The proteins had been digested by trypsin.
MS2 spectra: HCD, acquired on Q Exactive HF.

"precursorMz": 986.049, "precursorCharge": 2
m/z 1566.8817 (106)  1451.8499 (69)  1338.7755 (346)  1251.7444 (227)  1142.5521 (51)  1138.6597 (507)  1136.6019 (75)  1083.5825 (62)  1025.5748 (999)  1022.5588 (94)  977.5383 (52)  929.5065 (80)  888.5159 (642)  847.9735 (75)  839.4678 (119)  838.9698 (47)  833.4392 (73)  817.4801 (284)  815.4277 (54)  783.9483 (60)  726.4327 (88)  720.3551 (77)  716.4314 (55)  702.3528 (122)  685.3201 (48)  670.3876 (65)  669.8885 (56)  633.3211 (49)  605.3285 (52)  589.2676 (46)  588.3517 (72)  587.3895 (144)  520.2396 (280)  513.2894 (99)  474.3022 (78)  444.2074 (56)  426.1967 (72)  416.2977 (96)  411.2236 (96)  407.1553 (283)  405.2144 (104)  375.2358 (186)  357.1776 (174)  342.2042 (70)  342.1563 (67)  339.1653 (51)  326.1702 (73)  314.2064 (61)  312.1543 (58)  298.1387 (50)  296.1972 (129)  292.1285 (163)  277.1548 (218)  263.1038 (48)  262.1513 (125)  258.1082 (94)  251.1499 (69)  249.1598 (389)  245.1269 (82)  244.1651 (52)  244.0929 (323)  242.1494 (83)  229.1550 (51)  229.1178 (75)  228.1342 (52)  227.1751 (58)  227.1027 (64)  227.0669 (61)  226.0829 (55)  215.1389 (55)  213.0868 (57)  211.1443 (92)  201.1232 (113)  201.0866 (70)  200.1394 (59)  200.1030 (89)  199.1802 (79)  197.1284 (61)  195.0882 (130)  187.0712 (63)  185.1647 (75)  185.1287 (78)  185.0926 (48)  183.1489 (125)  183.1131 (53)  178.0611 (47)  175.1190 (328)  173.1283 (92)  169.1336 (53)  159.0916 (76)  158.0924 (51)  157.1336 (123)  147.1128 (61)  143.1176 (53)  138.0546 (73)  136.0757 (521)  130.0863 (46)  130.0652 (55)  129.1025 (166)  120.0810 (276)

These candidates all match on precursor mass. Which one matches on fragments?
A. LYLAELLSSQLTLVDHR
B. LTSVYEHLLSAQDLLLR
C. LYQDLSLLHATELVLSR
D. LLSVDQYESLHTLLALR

LYQDLSLLHATELVLSR, labeled C. Ion matches (b and y): 4 for A, 3 for B, 27 for C and 4 for D.

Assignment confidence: confident
Peak annotations:
- y1, 175.1190
- y2, 262.1513
- y3, 375.2358
- y4, 474.3022
- y5, 587.3895
- y6, 716.4314
- y7, 817.4801
- y8, 888.5159
- y9, 1025.5748
- y9²⁺, 513.2894
- y10, 1138.6597
- y11, 1251.7444
- y12, 1338.7755
- y12²⁺, 669.8885
- y13, 1451.8499
- y13²⁺, 726.4327
- y14, 1566.8817
- y14²⁺, 783.9483
- y15²⁺, 847.9735
- y16²⁺, 929.5065
- b2, 277.1548
- b3, 405.2144
- b4, 520.2396
- b5, 633.3211
- b6, 720.3551
- b7, 833.4392
- b9, 1083.5825
- y1-NH3, 158.0924
- y2-NH3, 245.1269
- y15-H2O²⁺, 838.9698
- y15-NH3²⁺, 839.4678
- b6-H2O, 702.3528
- b7-H2O, 815.4277
- b10-H2O, 1136.6019
- a2, 249.1598
- a5, 605.3285
- prec-NH3²⁺, 977.5383
- int LS-CO, 173.1283
- int LS-H2O, 183.1131
- int LL-CO, 199.1802
- int LS, 201.1232
- int LL, 227.1751
- int DL, 229.1178
- int QD, 244.0929
- int LH, 251.1499
- int YQ, 292.1285
- int LSL-H2O, 296.1972
- int LSL, 314.2064
- int ELV, 342.2042
- int QDL, 357.1776
- int YQD, 407.1553
- int QDLS, 444.2074
- immonium Y, 136.0757
- y12²⁺ M+1, 670.3876